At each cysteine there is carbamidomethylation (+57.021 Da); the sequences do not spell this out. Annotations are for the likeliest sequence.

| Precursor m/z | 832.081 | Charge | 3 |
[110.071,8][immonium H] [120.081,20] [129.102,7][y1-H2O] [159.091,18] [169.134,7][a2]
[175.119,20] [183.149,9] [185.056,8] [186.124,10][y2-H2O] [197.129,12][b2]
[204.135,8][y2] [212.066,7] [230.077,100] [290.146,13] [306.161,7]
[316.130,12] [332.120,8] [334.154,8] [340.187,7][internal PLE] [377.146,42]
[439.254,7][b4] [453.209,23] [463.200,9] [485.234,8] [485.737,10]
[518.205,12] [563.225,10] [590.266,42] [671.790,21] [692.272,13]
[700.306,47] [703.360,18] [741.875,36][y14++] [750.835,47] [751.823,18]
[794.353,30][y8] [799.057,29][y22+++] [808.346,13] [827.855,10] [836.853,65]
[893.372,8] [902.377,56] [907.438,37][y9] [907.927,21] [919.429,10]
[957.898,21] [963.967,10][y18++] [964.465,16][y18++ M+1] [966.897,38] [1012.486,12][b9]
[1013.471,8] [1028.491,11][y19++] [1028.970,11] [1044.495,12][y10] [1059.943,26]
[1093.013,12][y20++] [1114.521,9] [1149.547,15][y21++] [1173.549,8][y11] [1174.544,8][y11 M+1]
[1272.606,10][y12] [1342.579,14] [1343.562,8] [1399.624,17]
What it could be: {"VPLEELSEDPIVEHLGSSTEEGK": "99%"}
Modifications: none | Elemental formula: C107H172N26O42 | Share of listed intensity explained: 26% | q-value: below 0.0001 | Protein match: tRNA (guanine-N(7)-)-methyltransferase (Mettl1, Q9Z120) | Position in protein: 214-236 | Taxon: Mus musculus | Precursor neutral mass: 2493.221 Da | Residues the ladder does not order: L6-D9, P10-I11, G16-E21, G22-K23

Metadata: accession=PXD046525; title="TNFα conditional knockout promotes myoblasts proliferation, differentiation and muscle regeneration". The sample is from Mus musculus. Conditions of this sample: material: primary myoblasts; genotype: floxed control (Tnf flox); time: 2 days differentiation; extract: cytoplasmic protein fraction. Protein digestion was performed with trypsin. Mass spectrometer Orbitrap Exploris 480, fragmentation HCD.